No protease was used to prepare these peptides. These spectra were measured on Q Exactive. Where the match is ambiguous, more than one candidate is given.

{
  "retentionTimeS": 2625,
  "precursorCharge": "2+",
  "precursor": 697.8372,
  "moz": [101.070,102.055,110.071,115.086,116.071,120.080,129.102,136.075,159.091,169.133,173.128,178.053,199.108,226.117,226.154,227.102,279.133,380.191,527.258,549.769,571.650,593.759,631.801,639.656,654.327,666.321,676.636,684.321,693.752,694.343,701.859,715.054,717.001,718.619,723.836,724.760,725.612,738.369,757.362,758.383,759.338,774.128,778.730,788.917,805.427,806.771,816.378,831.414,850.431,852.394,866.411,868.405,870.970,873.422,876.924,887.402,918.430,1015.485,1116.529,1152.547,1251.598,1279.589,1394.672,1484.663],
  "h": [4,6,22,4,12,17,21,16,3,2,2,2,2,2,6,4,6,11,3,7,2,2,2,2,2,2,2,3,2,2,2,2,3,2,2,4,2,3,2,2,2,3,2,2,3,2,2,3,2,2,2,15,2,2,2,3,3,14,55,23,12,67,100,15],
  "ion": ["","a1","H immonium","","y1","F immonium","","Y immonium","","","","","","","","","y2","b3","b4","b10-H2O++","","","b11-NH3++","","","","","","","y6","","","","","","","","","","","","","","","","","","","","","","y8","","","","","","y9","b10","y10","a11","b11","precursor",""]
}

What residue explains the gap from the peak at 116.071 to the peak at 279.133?
The gap is 163.062, which matches tyrosine (Y), residue mass 163.063.

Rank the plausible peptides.
* (+42.01)-SIHFSSRSTAYP	0.99

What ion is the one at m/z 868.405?
At m/z 868.405 the ion is y8, which denotes the last 8 residues (SSRSTAYP), charge 1+.

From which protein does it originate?
Keratin, type II cytoskeletal 7 (Krt7, Q9DCV7), residues 2 to 13.